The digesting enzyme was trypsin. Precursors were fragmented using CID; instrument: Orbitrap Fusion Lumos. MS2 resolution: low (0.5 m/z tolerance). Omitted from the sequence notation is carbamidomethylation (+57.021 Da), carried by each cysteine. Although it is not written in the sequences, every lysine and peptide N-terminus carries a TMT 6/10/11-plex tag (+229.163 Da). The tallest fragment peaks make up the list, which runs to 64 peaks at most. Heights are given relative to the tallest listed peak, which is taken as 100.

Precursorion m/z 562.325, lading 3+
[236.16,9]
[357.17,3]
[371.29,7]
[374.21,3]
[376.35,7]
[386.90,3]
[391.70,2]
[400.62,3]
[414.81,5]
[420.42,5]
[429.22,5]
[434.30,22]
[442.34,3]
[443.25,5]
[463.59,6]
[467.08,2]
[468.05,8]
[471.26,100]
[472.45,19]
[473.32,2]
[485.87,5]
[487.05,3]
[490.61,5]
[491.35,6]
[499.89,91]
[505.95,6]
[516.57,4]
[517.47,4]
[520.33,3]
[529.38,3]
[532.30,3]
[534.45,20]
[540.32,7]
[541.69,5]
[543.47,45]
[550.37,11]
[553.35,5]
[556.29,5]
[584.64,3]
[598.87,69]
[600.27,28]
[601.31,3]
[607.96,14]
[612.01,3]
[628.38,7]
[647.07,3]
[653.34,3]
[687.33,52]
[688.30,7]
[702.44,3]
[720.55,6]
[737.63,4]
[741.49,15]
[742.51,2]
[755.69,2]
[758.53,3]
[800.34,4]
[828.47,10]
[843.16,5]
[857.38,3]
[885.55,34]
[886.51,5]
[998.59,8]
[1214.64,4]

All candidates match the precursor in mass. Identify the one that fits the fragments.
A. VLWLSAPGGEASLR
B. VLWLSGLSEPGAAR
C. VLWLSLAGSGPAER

Best fit: B

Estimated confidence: 0.99
Annotation: 374.21 [y4], 471.26 [y5], 236.16 [y5++], 600.27 [y6], 687.33 [y7], 800.34 [y8], 400.62 [y8++], 857.38 [y9], 429.22 [y9++], 529.38 [y11++], 442.34 [b2], 628.38 [b3], 741.49 [b4], 828.47 [b5], 885.55 [b6], 998.59 [b7], 499.89 [b7++], 543.47 [b8++], 1214.64 [b9], 607.96 [b9++], 720.55 [b12++], 357.17 [y4-NH3], 534.45 [b8-H2O++], 598.87 [b9-H2O++], 472.45 [y5 iso1], 601.31 [y6 iso1], 688.30 [y7 iso1], 742.51 [b4 iso1], 886.51 [b6 iso1]